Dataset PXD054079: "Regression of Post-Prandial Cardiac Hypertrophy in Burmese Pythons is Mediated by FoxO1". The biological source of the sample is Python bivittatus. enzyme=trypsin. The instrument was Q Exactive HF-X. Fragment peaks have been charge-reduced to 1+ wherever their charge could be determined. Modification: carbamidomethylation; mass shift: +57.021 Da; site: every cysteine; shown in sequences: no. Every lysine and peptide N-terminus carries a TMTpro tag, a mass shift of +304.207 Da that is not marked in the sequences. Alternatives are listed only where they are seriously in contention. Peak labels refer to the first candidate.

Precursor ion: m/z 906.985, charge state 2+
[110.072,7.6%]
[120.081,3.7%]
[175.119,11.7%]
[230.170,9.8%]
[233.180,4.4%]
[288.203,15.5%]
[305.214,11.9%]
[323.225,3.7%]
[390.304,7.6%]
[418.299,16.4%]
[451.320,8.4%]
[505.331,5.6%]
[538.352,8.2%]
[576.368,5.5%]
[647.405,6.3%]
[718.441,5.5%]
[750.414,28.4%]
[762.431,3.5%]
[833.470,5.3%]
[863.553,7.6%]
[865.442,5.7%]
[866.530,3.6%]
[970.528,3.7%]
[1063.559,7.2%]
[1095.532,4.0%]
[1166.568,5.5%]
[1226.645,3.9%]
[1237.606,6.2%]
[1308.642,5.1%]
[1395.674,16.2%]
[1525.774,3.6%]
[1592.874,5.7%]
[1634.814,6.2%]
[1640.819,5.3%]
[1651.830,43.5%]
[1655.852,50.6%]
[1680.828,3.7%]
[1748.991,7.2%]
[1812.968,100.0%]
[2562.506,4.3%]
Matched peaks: 175.12 y1 +R, 288.20 y2 +I, 750.41 y6, 865.44 y7 +D, 1095.53 y9 +TE, 1166.57 y10 +A, 1237.61 y11 +A, 1308.64 y12 +A, 1395.67 y13 +S, 418.30 b1 +L, 505.33 b2 +S, 576.37 b3 +A, 647.41 b4 +A, 718.44 b5 +A, 1063.56 b8 +TED, 1525.77 b12, 390.30 a1, 1812.97 p, 120.08 immonium F, 305.21 tag ion
Top hit: LSAAATEDSFVEIR (near certain, 99%)
Modified residues: only the fixed ones
Elemental formula: C73[13C]7H130N18[15N]2O27
Monoisotopic mass: 1811.9590 Da
Explained intensity: 58%
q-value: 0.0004
From protein: Optineurin (OPTN, A0A9F2WJP8)
Taxon: Python bivittatus
Measured neutral mass: 1811.955 Da
Order not shown by the fragments: T6-E7, S9-E12